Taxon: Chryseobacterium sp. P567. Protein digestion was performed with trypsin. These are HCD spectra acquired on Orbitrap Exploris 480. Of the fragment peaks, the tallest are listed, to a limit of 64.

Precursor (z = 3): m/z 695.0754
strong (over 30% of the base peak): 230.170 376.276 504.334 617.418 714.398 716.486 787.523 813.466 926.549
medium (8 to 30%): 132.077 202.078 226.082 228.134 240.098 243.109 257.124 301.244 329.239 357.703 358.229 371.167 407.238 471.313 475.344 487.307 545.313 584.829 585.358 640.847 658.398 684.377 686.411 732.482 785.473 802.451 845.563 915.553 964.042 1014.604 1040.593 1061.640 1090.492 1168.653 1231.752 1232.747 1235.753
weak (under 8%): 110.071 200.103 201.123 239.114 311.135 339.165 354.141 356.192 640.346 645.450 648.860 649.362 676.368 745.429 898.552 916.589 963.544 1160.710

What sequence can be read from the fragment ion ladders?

The neutral mass is 2082.204 Da for the 3+ precursor at m/z 695.0754.

y series, reading in from the C-terminus, initial value water plus a proton (19.018):
y1 376.276: +357.258 = K(+229.16)
y2 504.334: +128.058 = Q
y3 617.418: +113.084 = L/I
y4 716.486: +99.068 = V
y5 787.523: +71.037 = A
Difference between MH+ and the last y ion: 1295.69 = a gap (residues unknown)

b series, N-terminal end first, starting from the mass of a proton (1.007):
b1 358.229: +357.222 = Q with the terminal +229.16
b2 471.313: +113.084 = L/I
b3 585.358: +114.045 = N
b4 714.398: +129.040 = E
b5 813.466: +99.068 = V
b6 926.549: +113.083 = L/I
b7 1040.593: +114.044 = N
b8 1168.653: +128.060 = Q

Across the two ladders, b 1168.653 to the complement of y 787.523: 128.04 = Q

The matched peptide reads (tmt)-QLNEVLNQQAVLQK(tmt) and has a calculated mass of 2082.220 Da. These steps cannot tell L from I.

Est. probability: 0.90
Fragment assignments: 200.103 int(QA) | 228.134 int(LN) | 230.170 whole tag | 243.109 int(NQ) | 257.124 int(QQ) | 356.192 int(LNQ) | 358.229 b(1) | 371.167 int(NQQ) | 376.276 y(1) | 471.313 b(2) | 487.307 y(2)-NH3 | 504.334 y(2) | 585.358 b(3) | 617.418 y(3) | 714.398 b(4) | 716.486 y(4) | 785.473 a(5) | 787.523 y(5) | 813.466 b(5) | 898.552 y(6)-NH3 | 926.549 b(6) | 1040.593 b(7) | 1168.653 b(8)